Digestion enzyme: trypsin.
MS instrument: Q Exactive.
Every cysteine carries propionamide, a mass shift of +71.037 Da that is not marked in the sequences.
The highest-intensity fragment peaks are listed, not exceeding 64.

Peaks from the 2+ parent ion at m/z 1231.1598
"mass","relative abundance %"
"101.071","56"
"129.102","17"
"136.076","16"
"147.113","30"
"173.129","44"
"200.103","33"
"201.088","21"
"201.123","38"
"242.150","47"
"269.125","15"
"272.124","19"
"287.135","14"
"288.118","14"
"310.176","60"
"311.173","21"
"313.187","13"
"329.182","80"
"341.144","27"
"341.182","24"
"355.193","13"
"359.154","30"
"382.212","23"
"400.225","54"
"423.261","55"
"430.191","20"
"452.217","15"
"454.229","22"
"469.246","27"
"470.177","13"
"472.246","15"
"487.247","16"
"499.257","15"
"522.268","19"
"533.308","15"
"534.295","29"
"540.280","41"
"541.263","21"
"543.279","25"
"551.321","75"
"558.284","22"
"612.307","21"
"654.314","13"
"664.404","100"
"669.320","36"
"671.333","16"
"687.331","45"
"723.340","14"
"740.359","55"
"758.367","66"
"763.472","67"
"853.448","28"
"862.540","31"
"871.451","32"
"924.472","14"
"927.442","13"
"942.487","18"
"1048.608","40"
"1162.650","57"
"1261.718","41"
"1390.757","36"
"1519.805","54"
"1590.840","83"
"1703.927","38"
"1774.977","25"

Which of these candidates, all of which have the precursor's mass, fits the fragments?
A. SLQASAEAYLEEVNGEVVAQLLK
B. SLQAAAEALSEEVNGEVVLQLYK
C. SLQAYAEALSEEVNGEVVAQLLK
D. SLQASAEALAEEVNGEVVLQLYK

D, sequence SLQASAEALAEEVNGEVVLQLYK. Count the b and y ions that match: 10 for A, 17 for B, 4 for C and 23 for D.

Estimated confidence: strong, 90%
Fragment ions:
147.113 → y1
310.176 → y2
423.261 → y3
551.321 → y4
664.404 → y5
763.472 → y6
862.540 → y7
1048.608 → y9
1162.650 → y10
1261.718 → y11
1390.757 → y12
1519.805 → y13
1590.840 → y14
1703.927 → y15
1774.977 → y16
201.123 → b2
329.182 → b3
487.247 → b5
558.284 → b6
687.331 → b7
758.367 → b8
871.451 → b9
942.487 → b10
129.102 → y1-18
533.308 → y4-18
534.295 → y4-17
311.173 → b3-18
382.212 → b4-18
469.246 → b5-18
540.280 → b6-18
541.263 → b6-17
669.320 → b7-18
740.359 → b8-18
853.448 → b9-18
924.472 → b10-18
173.129 → a2
200.103 → int. QA
201.088 → int. AE
242.150 → int. LQ
269.125 → int. QAS-18
272.124 → int. AEA
287.135 → int. QAS
288.118 → int. SAE
313.187 → int. LQA
359.154 → int. ASAE
101.071 → imm. Q
136.076 → imm. Y